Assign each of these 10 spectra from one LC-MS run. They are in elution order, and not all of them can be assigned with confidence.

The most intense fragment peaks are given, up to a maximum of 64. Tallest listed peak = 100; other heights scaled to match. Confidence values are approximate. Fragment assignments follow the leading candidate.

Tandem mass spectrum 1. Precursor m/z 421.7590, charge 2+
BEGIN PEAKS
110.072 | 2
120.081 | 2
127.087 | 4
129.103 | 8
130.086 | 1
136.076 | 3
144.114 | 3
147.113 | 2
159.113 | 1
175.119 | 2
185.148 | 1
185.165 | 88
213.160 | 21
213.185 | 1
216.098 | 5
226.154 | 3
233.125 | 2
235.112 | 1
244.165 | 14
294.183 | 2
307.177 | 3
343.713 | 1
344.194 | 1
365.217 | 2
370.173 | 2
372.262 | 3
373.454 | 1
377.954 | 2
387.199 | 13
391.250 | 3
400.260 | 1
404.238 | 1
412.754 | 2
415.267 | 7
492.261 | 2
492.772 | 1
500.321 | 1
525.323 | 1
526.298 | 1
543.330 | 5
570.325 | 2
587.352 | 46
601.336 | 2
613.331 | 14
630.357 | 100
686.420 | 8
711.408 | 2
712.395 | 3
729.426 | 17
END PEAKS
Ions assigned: y(5) at 630.36 | a(2) at 185.17 | b(2) at 213.16 | y(6) at 729.43 | y(5)-NH3 at 613.33 | y(2) at 244.17 | SQK[+43.0058] internal at 387.20 | y(1)-H2O at 129.10 | y(3) at 415.27 | SQ internal at 216.10 | y(4) at 543.33 | y(2)-H2O at 226.15 | y(6)-NH3 at 712.40 | y(1) at 147.11 | y(6)++ at 365.22 | precursor-H2O++ at 412.75 | y(4)-NH3 at 526.30 | y(1)-NH3 at 130.09
Candidate sequences:
#1 LVSQK[+43.0058]PK, 0.90
Modifications: carbamylation on K5
Chemical formula: C37H67N11O11
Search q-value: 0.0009
Residues whose order the peaks leave open: none

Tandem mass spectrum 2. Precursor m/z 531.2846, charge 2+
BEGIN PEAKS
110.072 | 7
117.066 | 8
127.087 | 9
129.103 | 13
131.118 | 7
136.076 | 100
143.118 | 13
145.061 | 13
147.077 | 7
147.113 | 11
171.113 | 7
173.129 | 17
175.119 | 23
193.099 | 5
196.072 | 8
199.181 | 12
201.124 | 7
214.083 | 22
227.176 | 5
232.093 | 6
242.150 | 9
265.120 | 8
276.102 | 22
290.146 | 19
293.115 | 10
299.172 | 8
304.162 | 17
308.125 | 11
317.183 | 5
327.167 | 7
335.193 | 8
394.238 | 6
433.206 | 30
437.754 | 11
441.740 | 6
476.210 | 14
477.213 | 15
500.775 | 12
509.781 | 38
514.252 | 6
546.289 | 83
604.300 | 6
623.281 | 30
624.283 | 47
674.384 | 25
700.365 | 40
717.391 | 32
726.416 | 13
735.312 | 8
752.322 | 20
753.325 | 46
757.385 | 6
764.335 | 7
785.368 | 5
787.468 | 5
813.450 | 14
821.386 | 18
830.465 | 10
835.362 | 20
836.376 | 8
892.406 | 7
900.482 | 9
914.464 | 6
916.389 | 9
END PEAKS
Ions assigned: y(4) at 546.29 | y(5)-NH3 at 700.37 | y(5) at 717.39 | y(3) at 433.21 | y(1) at 175.12 | b(3)-H2O at 214.08 | y(2) at 304.16 | y(6)-NH3 at 813.45 | b(2) at 145.06 | y(7)-NH3 at 900.48 | a(2) at 117.07 | b(4)-H2O at 327.17 | b(3) at 232.09
Candidate sequences:
#1 GSSLK[+43.0058]IEER, 0.90
Modifications: carbamylation on K5
Chemical formula: C43H76N14O17
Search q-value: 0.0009
Residues whose order the peaks leave open: G1-S2

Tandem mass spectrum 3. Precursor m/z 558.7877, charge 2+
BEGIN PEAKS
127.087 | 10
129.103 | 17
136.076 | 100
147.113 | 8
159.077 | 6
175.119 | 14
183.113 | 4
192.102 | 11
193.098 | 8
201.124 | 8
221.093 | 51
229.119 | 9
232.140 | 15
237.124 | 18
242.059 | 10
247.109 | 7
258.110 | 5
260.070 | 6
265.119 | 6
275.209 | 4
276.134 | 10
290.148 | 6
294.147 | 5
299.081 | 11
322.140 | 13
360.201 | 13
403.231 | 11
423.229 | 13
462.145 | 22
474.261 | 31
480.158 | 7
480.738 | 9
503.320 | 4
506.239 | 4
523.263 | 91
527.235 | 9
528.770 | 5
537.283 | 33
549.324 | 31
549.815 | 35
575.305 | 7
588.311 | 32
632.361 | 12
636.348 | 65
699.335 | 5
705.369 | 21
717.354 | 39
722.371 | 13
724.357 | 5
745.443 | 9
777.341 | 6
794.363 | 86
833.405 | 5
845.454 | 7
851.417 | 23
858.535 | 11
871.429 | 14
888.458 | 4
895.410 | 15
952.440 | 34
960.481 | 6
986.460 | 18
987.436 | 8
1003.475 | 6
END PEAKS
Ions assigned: y(6) at 717.35 | y(5) at 588.31 | y(8)-NH3 at 986.46 | y(1) at 175.12 | y(7)-NH3 at 871.43 | y(3) at 403.23 | b(2) at 229.12 | a(2) at 201.12 | y(2) at 290.15 | y(8) at 1003.48 | y(7) at 888.46
Candidate sequences:
#1 LDK[+43.0058]ENAIDR, 0.40
#2 LDK[+43.0058]ENALDR, 0.40
#3 [+43.0058]-LDKENAIDR, 0.05

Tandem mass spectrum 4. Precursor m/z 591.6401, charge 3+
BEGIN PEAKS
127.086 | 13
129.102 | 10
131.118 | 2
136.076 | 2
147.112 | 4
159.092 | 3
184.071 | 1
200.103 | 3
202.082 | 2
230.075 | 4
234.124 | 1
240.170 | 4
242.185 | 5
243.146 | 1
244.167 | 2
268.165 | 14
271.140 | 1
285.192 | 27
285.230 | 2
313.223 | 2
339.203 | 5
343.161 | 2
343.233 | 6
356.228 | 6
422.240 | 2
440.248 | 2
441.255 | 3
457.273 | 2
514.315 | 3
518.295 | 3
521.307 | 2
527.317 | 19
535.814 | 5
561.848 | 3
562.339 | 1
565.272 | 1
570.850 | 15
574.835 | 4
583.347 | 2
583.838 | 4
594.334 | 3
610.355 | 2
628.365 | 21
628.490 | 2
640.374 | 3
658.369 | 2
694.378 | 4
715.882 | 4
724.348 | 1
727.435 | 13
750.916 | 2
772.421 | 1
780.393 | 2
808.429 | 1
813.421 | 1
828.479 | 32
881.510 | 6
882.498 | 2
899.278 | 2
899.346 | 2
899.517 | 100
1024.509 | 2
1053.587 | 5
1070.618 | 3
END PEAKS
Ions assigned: y(1)-H2O at 129.10 | b(2) at 230.08 | y(12)++ at 715.88 | y(1) at 147.11 | y(6) at 640.37 | y(10)++ at 594.33 | immonium W at 159.09 | y(8)-NH3++ at 440.25 | y(2) at 244.17 | immonium Y at 136.08 | a(2) at 202.08 | b(3) at 343.16 | y(13)++ at 772.42
Candidate sequences:
#1 NDLGWYQQKPGK[+43.0058]APK, 0.35

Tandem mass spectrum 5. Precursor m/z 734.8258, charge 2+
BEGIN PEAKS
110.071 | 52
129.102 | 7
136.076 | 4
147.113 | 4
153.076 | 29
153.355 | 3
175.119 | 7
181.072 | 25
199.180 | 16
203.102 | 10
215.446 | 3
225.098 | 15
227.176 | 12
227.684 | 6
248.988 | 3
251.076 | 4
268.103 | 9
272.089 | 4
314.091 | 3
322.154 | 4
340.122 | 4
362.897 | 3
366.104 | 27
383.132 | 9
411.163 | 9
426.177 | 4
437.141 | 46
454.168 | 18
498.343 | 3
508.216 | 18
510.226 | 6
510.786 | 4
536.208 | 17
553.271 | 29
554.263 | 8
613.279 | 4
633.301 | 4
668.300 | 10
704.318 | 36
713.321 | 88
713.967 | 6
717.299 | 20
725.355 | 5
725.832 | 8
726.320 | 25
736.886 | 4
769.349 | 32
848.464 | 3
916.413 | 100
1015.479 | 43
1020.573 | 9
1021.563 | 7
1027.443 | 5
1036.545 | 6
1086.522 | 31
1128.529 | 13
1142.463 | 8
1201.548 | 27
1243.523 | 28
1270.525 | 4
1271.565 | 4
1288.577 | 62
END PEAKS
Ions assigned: y(7) at 916.41 | y(11) at 1288.58 | immonium H at 110.07 | y(8) at 1015.48 | y(6) at 769.35 | y(9) at 1086.52 | y(4) at 553.27 | a(1) at 153.08 | y(10) at 1201.55 | b(1) at 181.07 | precursor-NH3++ at 726.32 | b(4) at 454.17 | y(5) at 668.30 | b(3) at 383.13 | b(2) at 268.10 | y(1) at 175.12 | y(11)-NH3 at 1271.57 | immonium Y at 136.08
Candidate sequences:
#1 [+43.0058]-HSDAVFTDNYTR, 0.90
Modifications: carbamylation on the N-terminus
Chemical formula: C62H89N19O23
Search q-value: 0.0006
Residues whose order the peaks leave open: N9-T11

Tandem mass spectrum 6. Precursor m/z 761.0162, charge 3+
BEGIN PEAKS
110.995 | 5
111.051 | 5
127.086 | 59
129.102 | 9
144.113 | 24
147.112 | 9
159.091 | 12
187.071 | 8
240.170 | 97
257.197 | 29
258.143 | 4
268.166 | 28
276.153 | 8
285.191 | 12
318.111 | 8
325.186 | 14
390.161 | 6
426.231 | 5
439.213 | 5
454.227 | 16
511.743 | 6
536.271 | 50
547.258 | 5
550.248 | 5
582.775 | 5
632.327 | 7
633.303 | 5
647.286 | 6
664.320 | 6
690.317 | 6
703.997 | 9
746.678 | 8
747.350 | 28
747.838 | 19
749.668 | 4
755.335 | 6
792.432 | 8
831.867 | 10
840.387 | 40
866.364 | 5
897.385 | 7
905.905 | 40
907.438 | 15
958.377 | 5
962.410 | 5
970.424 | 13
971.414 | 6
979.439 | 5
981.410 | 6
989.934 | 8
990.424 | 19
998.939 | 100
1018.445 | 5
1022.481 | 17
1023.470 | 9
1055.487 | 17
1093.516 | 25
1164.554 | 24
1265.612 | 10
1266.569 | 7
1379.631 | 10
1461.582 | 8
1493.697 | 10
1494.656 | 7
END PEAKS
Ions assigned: y(17)++ at 998.94 | y(4) at 536.27 | y(14)++ at 840.39 | y(15)++ at 905.91 | a(2) at 257.20 | y(13)++ at 747.35 | b(2)-NH3 at 268.17 | y(9) at 1093.52 | a(1) at 144.11 | y(10) at 1164.55 | y(17)-NH3++ at 990.42 | y(18)++ at 1055.49 | y(8) at 1022.48 | y(7)++ at 454.23 | y(7) at 907.44 | b(3)-NH3 at 325.19 | y(16)++ at 970.42 | immonium W at 159.09 | b(2) at 285.19 | y(14)-NH3++ at 831.87 | y(11) at 1265.61 | y(13) at 1493.70 | y(12) at 1379.63 | y(1)-H2O at 129.10 | y(1) at 147.11 | y(6) at 792.43 | GEM internal at 318.11 | GE internal at 187.07 | y(17)-H2O++ at 989.93 | y(2) at 276.15 | y(15)-NH3++ at 897.39 | y(5) at 664.32 | y(16)+++ at 647.29 | y(12)++ at 690.32 | y(8)++ at 511.74 | precursor-NH3+++ at 755.34 | b(9)-H2O++ at 550.25 | y(11)++ at 633.30 | y(9)++ at 547.26 | y(10)++ at 582.78 | y(3) at 439.21 | y(2)-H2O at 258.14
Candidate sequences:
#1 K[+43.0058]LGEMWNNTAADDKQPYEK, 0.90
Modifications: carbamylation on K1
Chemical formula: C98H149N27O34S
Residues whose order the peaks leave open: none

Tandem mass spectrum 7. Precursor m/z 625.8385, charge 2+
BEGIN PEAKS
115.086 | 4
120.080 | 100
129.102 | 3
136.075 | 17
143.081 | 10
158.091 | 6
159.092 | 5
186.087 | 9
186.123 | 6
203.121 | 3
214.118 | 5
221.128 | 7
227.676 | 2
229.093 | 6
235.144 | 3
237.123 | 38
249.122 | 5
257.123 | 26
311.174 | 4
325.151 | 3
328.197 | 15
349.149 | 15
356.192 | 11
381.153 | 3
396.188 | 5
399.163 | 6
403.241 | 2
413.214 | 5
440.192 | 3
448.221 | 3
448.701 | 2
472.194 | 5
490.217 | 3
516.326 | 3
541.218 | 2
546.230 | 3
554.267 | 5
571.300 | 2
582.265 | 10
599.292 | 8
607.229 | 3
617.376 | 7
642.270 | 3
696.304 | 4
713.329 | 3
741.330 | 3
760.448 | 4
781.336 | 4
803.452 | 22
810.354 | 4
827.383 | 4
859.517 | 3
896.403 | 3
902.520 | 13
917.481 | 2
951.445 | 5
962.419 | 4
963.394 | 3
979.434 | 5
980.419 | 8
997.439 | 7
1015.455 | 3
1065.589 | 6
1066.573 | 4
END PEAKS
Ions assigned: y(6) at 803.45 | immonium Y at 136.08 | b(3) at 349.15 | y(7) at 902.52 | b(2) at 186.09 | y(5) at 617.38 | a(2) at 158.09 | y(8) at 1065.59 | immonium W at 159.09 | y(4) at 516.33 | b(4) at 448.22 | y(3) at 403.24
Candidate sequences:
#1 NAYVWTLK[+43.0058]GR, 0.90
Modifications: carbamylation on K8
Chemical formula: C57H87N17O15
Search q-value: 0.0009
Residues whose order the peaks leave open: N1-A2, K8-R10

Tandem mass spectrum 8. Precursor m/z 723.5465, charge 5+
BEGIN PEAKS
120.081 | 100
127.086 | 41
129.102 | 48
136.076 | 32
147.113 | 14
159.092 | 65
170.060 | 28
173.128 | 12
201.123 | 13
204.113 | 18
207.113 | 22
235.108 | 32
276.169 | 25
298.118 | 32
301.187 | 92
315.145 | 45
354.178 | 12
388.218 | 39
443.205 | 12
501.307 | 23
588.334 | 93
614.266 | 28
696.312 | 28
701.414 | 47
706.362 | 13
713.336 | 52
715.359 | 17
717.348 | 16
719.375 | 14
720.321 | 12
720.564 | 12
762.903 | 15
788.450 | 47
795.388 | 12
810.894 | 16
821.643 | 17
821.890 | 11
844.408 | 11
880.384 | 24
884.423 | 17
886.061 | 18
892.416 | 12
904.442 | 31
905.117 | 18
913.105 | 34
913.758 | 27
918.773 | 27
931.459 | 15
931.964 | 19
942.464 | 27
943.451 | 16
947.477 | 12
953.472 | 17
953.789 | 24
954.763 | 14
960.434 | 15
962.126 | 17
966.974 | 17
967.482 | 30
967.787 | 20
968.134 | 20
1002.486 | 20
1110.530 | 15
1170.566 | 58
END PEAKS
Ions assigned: immonium F at 120.08 | y(6) at 588.33 | y(3) at 301.19 | immonium W at 159.09 | b(6) at 713.34 | y(1)-H2O at 129.10 | y(8) at 788.45 | y(7) at 701.41 | b(2) at 315.15 | y(4) at 388.22 | immonium Y at 136.08 | b(2)-NH3 at 298.12 | FS internal at 235.11 | b(6)-NH3 at 696.31 | b(5) at 614.27 | y(24)+++ at 918.77 | y(5) at 501.31 | FS-CO internal at 207.11 | y(25)+++ at 967.79 | y(1) at 147.11 | SL internal at 201.12 | b(3) at 443.21 | SL-CO internal at 173.13
Candidate sequences:
#1 WQQGNVFSC[+57.0215]SVMHEALHNHYTQK[+43.0058]SLSLSPGK, 0.30

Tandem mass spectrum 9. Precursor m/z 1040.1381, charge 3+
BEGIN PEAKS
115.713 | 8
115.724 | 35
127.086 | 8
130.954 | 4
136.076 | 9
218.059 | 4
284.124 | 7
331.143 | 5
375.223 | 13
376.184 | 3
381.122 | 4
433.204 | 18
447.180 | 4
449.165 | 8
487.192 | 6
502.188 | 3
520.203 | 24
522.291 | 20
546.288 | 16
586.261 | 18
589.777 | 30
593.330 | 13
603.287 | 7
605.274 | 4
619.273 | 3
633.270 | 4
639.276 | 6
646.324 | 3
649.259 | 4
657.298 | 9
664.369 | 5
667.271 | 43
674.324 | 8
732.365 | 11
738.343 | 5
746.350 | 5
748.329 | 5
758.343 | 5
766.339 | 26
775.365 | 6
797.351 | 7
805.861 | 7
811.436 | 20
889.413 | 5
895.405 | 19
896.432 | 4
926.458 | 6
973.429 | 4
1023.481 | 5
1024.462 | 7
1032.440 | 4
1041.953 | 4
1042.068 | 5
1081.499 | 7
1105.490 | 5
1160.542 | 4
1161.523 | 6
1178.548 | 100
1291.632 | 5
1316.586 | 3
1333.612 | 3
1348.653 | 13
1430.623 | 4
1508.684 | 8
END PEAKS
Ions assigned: none
Candidate sequences: unidentified

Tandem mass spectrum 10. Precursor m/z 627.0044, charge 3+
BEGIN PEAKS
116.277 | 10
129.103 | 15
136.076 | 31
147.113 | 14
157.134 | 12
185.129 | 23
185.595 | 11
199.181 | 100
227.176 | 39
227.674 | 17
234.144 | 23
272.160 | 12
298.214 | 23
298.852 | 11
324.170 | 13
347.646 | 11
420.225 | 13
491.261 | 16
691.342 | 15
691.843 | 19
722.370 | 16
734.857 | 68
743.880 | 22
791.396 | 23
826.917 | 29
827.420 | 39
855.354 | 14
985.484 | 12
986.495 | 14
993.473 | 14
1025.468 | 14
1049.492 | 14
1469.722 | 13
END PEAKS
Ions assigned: a(2) at 199.18 | y(13)++ at 734.86 | b(2) at 227.18 | y(15)++ isotope at 827.42 | y(15)++ at 826.92 | b(3) at 298.21 | IA internal at 185.13 | y(14)++ at 791.40 | y(2) at 234.14 | y(12)++ isotope at 691.84 | y(4) at 491.26 | y(12)++ at 691.34 | y(1)-H2O at 129.10 | y(8) isotope at 986.50 | y(1) at 147.11 | y(3) at 420.23 | IA-CO internal at 157.13 | y(8) at 985.48 | ALS internal at 272.16
Candidate sequences:
#1 LIALSID[-18.0106]SVEDHLAWSK, 0.45
#2 LIALSIDS[-18.0106]VEDHLAWSK, 0.30

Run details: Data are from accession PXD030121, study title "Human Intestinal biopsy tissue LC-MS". Taxon: Homo sapiens. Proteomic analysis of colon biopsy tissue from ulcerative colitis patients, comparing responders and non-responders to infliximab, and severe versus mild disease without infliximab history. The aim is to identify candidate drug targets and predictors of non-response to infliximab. Sample conditions: material: colon biopsy tissue; clinical group: severe ulcerative colitis; treatment: none (no infliximab history). Protein digestion was performed with trypsin. MS instrument: Orbitrap Exploris 480 | fragmentation: HCD.